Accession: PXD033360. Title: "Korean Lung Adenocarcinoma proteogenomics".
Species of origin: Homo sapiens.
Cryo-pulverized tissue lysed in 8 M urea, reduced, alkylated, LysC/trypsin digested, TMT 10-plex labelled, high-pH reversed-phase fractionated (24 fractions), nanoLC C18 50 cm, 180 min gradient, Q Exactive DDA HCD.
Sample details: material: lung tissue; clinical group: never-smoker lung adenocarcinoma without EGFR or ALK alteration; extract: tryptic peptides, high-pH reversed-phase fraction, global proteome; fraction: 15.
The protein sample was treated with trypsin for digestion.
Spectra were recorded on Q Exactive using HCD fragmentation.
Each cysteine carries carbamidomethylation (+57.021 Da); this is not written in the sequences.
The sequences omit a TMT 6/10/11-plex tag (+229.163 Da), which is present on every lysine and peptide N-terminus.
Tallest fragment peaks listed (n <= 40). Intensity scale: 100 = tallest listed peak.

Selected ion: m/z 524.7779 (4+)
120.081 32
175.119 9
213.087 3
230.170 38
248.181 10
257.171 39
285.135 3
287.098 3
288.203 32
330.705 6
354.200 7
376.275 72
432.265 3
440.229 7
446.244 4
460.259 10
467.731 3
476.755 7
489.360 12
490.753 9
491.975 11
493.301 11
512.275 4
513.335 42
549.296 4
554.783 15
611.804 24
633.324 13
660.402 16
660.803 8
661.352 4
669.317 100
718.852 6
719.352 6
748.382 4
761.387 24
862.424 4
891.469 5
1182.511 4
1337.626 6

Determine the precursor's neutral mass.
Take the m/z, subtract 1.00728, multiply what remains by 4, and you get 2095.082 Da.

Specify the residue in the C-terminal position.
It is lysine (K).

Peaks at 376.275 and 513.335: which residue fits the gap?
Gap: 137.060 | Match: histidine (H) | Residue mass: 137.059

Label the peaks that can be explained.
376.275 = y1 +K, 513.335 = y2 +H, 257.171 = y2^2, 660.402 = y3 +F, 330.705 = y3^2, 440.229 = b5^2, 490.753 = b6^2 +T, 554.783 = b8^2 +AG, 611.804 = b9^2 +N, 1337.626 = b10 +D, 669.317 = b10^2, 718.852 = b11^2 +V, 661.352 = b3-NH3, 748.382 = b4-NH3, 862.424 = b5-NH3, 660.803 = b10-NH3^2, 285.135 = internal-FH, 287.098 = internal-GND, 120.081 = immonium F, 230.170 = whole tag, 719.352 = b11^2 M+1

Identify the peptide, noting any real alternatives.
YRESNTAGNDVFHK
Certainty: 99%

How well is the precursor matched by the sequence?
The calculated m/z comes out at 524.7786, for an error of -1.3 ppm.

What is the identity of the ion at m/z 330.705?
The peak at m/z 330.705 is y3^2: the last 3 residues (FHK), charge 2+.

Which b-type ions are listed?
b5, b6, b8, b9, b10 and b11.

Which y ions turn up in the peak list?
y1, y2 and y3.